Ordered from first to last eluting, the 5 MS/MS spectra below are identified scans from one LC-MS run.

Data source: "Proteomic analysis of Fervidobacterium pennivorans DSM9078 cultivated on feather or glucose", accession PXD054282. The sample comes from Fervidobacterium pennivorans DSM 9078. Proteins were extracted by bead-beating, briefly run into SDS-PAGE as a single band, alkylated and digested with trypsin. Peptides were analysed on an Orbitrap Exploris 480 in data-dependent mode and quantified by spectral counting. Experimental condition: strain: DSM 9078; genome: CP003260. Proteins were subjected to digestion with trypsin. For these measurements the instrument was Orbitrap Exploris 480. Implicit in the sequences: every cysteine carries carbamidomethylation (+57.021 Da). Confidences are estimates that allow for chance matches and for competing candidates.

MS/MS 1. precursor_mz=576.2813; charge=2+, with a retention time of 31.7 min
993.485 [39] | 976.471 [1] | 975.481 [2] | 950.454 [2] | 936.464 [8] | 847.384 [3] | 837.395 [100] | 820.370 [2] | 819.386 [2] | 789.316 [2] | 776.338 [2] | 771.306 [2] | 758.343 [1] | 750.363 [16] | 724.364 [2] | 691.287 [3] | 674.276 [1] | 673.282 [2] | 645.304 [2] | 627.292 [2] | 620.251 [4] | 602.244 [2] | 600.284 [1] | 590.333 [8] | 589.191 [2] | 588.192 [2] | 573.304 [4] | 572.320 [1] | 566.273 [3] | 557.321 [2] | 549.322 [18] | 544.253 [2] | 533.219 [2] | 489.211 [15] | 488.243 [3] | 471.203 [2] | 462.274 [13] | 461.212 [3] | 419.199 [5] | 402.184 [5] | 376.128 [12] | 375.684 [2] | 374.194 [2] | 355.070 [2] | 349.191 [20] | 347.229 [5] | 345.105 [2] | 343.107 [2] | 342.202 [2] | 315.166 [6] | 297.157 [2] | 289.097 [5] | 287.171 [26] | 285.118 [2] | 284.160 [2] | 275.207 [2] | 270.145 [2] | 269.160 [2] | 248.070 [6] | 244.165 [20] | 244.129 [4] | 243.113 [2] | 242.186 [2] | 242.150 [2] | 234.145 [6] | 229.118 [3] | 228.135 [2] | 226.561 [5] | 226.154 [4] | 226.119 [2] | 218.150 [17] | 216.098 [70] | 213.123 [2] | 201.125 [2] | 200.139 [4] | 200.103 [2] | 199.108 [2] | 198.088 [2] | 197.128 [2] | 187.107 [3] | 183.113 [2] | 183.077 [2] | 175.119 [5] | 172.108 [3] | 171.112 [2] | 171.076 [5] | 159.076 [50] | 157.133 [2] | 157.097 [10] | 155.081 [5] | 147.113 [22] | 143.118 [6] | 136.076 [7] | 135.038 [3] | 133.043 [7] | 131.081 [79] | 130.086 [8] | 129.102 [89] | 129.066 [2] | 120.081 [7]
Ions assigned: [(147.113, "y1"), (218.150, "y2"), (349.191, "y3"), (462.274, "y4"), (590.333, "y5"), (750.363, "y6"), (375.684, "y6++"), (837.395, "y7"), (419.199, "y7++"), (936.464, "y8"), (993.485, "y9"), (159.076, "b2"), (216.098, "b3"), (315.166, "b4"), (129.102, "y1-H2O"), (130.086, "y1-NH3"), (200.139, "y2-H2O"), (201.125, "y2-NH3"), (573.304, "y5-NH3"), (819.386, "y7-H2O"), (820.370, "y7-NH3"), (975.481, "y9-H2O"), (488.243, "y9-H2O++"), (198.088, "b3-H2O"), (297.157, "b4-H2O"), (131.081, "a2"), (287.171, "a4"), (129.066, "internal-AG"), (157.097, "internal-GV"), (187.107, "internal-VS"), (226.119, "internal-GVS-H2O"), (228.135, "internal-AGV"), (242.150, "internal-QL"), (244.129, "internal-GVS"), (248.070, "internal-SC"), (289.097, "internal-CQ"), (376.128, "internal-SCQ"), (402.184, "internal-CQL"), (489.211, "internal-SCQL"), (533.219, "internal-CQLM"), (133.043, "imm C(cam)")]
Proposed sequence: SAGVSCQLMAK, probability 0.99
Calculated mass: 1150.5475 Da
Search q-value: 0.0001

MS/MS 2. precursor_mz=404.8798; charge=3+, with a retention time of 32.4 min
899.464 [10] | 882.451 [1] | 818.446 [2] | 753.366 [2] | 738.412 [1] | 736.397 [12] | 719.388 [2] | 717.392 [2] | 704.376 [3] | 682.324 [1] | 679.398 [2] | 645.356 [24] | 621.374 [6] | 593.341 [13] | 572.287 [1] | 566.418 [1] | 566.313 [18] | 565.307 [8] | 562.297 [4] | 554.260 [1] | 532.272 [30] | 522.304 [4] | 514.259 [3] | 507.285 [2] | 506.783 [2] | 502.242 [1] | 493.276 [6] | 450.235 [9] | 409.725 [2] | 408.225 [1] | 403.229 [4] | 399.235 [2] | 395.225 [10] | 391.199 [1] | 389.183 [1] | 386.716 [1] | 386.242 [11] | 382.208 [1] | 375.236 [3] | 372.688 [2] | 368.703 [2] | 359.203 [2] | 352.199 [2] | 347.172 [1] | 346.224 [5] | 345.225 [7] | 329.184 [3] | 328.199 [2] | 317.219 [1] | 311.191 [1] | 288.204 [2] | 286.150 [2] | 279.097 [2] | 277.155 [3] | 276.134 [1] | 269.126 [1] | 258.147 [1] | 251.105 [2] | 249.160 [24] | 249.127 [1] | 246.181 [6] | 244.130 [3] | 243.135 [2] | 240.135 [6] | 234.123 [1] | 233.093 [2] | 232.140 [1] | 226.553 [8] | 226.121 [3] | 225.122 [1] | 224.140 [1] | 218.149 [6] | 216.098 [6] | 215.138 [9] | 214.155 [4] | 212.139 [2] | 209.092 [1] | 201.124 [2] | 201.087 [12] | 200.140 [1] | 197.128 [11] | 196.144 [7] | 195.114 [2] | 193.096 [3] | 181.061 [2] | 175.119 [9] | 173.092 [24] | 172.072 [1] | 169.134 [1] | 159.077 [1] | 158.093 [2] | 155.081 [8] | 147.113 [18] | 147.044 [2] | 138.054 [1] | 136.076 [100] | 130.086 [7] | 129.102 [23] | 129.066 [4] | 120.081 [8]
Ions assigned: [(147.113, "y1"), (218.149, "y2"), (493.276, "y4"), (621.374, "y5"), (311.191, "y5++"), (736.397, "y6"), (368.703, "y6++"), (899.464, "y7"), (450.235, "y7++"), (506.783, "y8++"), (201.087, "b2"), (129.102, "y1-H2O"), (130.086, "y1-NH3"), (200.140, "y2-H2O"), (201.124, "y2-NH3"), (328.199, "y3-H2O"), (329.184, "y3-NH3"), (562.297, "y9-H2O++"), (173.092, "a2"), (347.172, "internal-FQA"), (391.199, "internal-DKF"), (554.260, "internal-YDKF"), (120.081, "imm F"), (136.076, "imm Y"), (507.285, "y8++ M+1")]
Proposed sequence: AEIYDKFQAK, probability 0.99
Calculated mass: 1211.6186 Da
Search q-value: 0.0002

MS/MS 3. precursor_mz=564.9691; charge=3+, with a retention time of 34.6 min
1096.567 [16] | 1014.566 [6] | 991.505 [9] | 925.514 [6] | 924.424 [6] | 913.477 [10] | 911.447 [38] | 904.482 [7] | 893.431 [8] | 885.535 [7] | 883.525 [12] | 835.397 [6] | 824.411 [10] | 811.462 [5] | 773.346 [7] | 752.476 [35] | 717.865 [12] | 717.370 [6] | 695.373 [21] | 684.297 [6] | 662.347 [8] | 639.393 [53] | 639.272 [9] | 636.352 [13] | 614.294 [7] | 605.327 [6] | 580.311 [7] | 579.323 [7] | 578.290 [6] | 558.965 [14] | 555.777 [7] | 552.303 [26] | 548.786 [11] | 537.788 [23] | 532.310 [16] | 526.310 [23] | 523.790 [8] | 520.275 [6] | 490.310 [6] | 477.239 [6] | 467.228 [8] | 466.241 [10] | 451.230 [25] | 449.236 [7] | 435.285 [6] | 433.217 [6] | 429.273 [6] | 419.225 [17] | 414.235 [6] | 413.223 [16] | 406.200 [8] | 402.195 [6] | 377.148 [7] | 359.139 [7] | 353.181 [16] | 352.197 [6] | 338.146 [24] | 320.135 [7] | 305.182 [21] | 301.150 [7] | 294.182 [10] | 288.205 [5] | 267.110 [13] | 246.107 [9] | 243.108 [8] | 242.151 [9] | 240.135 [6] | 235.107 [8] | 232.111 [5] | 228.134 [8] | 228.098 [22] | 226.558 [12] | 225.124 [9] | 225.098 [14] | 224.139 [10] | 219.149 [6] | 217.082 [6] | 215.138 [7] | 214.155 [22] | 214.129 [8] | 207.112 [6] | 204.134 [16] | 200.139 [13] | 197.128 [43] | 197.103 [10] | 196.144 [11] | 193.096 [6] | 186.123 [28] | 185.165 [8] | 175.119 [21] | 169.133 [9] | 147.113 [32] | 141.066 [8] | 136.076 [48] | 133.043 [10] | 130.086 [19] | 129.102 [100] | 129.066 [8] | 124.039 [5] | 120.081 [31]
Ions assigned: [(147.113, "y1"), (204.134, "y2"), (305.182, "y3"), (419.225, "y4"), (532.310, "y5"), (695.373, "y6"), (824.411, "y7"), (911.447, "y8"), (520.275, "y9++"), (1096.567, "y10"), (548.786, "y10++"), (605.327, "y11++"), (662.347, "y12++"), (242.151, "b2"), (129.102, "y1-H2O"), (130.086, "y1-NH3"), (186.123, "y2-H2O"), (402.195, "y4-NH3"), (893.431, "y8-H2O"), (717.370, "y13-H2O++"), (717.865, "y13-NH3++"), (224.139, "b2-H2O"), (225.124, "b2-NH3"), (352.197, "b3-H2O"), (353.181, "b3-NH3"), (466.241, "b4-H2O"), (467.228, "b4-NH3"), (579.323, "b5-H2O"), (580.311, "b5-NH3"), (636.352, "b6-H2O"), (214.155, "a2"), (558.965, "prec-H2O+++"), (406.200, "internal-EYL"), (136.076, "imm Y")]
Proposed sequence: QLQNIGKSEYLNTGK, probability 0.99
Calculated mass: 1691.8842 Da
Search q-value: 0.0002

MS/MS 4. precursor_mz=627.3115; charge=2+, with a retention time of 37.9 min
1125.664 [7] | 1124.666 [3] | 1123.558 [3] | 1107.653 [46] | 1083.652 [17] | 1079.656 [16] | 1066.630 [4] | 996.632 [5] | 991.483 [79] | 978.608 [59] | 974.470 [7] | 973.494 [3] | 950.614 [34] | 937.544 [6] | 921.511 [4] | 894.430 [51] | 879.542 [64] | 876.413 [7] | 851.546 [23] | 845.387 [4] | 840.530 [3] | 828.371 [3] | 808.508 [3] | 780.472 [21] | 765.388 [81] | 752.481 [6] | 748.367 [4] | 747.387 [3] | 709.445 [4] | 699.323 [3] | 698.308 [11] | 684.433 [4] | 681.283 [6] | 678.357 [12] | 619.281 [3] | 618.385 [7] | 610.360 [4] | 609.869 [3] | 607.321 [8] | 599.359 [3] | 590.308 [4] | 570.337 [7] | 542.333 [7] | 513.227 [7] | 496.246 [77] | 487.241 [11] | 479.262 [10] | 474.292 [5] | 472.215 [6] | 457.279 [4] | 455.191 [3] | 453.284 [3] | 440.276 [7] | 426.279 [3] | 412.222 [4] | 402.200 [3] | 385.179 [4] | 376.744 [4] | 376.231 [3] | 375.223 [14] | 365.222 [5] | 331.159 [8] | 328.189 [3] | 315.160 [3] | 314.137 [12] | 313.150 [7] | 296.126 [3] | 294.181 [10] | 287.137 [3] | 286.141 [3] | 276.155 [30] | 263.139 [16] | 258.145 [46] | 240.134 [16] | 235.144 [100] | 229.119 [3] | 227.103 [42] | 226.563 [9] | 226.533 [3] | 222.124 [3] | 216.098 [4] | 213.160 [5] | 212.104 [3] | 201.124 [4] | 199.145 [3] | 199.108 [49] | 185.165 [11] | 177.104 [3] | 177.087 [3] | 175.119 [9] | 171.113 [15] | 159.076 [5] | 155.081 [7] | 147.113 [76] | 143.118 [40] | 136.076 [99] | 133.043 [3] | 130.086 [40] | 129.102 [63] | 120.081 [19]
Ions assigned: [(147.113, "y1"), (294.181, "y2"), (365.222, "y3"), (479.262, "y4"), (607.321, "y5"), (678.357, "y6"), (765.388, "y7"), (894.430, "y8"), (991.483, "y9"), (496.246, "y9++"), (263.139, "b2"), (129.102, "y1-H2O"), (130.086, "y1-NH3"), (748.367, "y7-NH3"), (876.413, "y8-H2O"), (487.241, "y9-H2O++"), (235.144, "a2"), (159.076, "internal-SA"), (199.108, "internal-PE-CO"), (227.103, "internal-PE"), (287.137, "internal-SAQ"), (296.126, "internal-PES-H2O"), (314.137, "internal-PES"), (513.227, "internal-PESAQ"), (120.081, "imm F"), (136.076, "imm Y")]
Proposed sequence: YVPESAQNAFK, probability 0.99
Calculated mass: 1252.6088 Da
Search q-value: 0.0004

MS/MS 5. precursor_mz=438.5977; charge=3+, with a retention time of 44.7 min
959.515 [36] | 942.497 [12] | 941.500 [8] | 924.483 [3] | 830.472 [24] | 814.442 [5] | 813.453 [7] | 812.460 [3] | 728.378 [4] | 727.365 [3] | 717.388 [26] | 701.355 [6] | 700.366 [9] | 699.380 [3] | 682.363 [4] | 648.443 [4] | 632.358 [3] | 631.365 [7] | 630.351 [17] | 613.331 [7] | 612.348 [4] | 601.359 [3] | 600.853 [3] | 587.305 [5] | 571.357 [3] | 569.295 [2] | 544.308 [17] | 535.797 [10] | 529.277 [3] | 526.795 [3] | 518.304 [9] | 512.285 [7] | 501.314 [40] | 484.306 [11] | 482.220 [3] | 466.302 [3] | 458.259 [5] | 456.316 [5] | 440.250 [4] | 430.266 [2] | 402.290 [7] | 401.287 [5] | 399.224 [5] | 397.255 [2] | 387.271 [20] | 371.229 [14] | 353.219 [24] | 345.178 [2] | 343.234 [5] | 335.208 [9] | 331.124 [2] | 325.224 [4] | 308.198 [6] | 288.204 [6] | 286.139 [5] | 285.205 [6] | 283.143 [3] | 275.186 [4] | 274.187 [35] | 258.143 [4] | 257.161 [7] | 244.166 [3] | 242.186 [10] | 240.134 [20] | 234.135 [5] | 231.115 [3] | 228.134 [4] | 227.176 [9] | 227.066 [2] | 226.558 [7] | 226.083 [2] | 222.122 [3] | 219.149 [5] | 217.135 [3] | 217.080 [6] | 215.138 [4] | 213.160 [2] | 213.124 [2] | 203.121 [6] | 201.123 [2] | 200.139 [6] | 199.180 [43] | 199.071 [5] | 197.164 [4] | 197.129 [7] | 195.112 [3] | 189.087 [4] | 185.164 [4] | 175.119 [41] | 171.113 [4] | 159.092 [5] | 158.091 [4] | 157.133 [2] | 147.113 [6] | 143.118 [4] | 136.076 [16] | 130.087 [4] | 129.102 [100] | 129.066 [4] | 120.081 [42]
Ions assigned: [(175.119, "y1"), (274.187, "y2"), (387.271, "y3"), (501.314, "y4"), (630.351, "y5"), (717.388, "y6"), (830.472, "y7"), (959.515, "y8"), (544.308, "y9++"), (600.853, "y10++"), (227.176, "b2"), (158.091, "y1-NH3"), (257.161, "y2-NH3"), (612.348, "y5-H2O"), (613.331, "y5-NH3"), (699.380, "y6-H2O"), (700.366, "y6-NH3"), (812.460, "y7-H2O"), (813.453, "y7-NH3"), (941.500, "y8-H2O"), (942.497, "y8-NH3"), (535.797, "y9-NH3++"), (466.302, "b4-H2O"), (512.285, "b9-NH3++"), (199.180, "a2"), (185.164, "internal-IV-CO"), (189.087, "internal-SE-CO"), (199.071, "internal-SE-H2O"), (200.139, "internal-NI-CO"), (201.123, "internal-IS"), (213.160, "internal-IV"), (217.080, "internal-SE"), (228.134, "internal-NI"), (240.134, "internal-KE-H2O"), (242.186, "internal-IK"), (258.143, "internal-KE"), (331.124, "internal-SEN"), (353.219, "internal-IKE-H2O"), (371.229, "internal-IKE"), (458.259, "internal-KEIS"), (601.359, "y10++ M+1")]
Proposed sequence: IIKEISENIVR, probability 0.99
Calculated mass: 1312.7715 Da
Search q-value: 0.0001